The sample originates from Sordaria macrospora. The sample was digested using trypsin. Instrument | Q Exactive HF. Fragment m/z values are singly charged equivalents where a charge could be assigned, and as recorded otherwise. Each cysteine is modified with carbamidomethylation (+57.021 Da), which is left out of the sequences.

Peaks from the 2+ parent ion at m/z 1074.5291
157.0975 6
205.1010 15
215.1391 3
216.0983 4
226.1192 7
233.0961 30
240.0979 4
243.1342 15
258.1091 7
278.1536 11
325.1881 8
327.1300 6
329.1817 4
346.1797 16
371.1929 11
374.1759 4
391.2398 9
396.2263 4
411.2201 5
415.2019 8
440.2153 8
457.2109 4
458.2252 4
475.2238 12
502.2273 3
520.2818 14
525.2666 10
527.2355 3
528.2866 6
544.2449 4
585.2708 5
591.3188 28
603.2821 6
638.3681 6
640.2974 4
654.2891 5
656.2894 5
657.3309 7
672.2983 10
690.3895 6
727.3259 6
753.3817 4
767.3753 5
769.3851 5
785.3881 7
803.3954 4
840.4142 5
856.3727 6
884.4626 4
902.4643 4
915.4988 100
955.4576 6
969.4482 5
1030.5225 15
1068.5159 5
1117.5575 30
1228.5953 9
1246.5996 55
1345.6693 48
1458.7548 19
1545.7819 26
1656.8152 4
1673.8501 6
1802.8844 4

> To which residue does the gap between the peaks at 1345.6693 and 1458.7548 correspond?
The gap is 113.0855, which matches leucine or isoleucine (L/I), residue mass 113.0841.

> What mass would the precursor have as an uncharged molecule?
Take the m/z, subtract 1.00728, multiply what remains by 2, and you get 2147.044 Da.

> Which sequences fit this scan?
TMLEQSLVESDPQVAEIMK
Confidence in the match: very strong, 99%

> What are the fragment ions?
[(915.4988, "y(8)"), (1246.5996, "y(11)"), (1345.6693, "y(12)"), (1117.5575, "y(10)"), (233.0961, "b(2)"), (591.3188, "y(5)"), (1545.7819, "y(14)"), (1458.7548, "y(13)"), (346.1797, "b(3)"), (1030.5225, "y(9)"), (243.1342, "int(LE)"), (205.1010, "a(2)"), (520.2818, "y(4)"), (475.2238, "b(4)"), (371.1929, "int(LEQ)"), (278.1536, "y(2)"), (525.2666, "int(PQVAE)"), (672.2983, "b(6)-H2O"), (391.2398, "y(3)"), (1228.5953, "y(11)-H2O"), (325.1881, "int(PQV)"), (440.2153, "int(DPQV)"), (226.1192, "int(PQ)"), (258.1091, "int(EQ)"), (785.3881, "b(7)-H2O"), (1673.8501, "y(15)"), (603.2821, "b(5)"), (690.3895, "y(6)"), (585.2708, "b(5)-H2O"), (374.1759, "int(MLE)"), (240.0979, "int(EQ-H2O)"), (457.2109, "b(4)-H2O"), (803.3954, "b(7)"), (1802.8844, "y(16)"), (902.4643, "b(8)"), (458.2252, "int(LEQS)"), (1656.8152, "y(15)-NH3"), (884.4626, "b(8)-H2O"), (216.0983, "int(QS)"), (396.2263, "int(PQVA)"), (329.1817, "int(QSL)"), (215.1391, "int(LE-CO)")]

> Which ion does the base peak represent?
Assignment for m/z 915.4988: y(8), i.e. the last 8 residues (PQVAEIMK), charge 1+.

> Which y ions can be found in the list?
y2, y3, y4, y5, y6, y8, y9, y10, y11, y12, y13, y14, y15 and y16.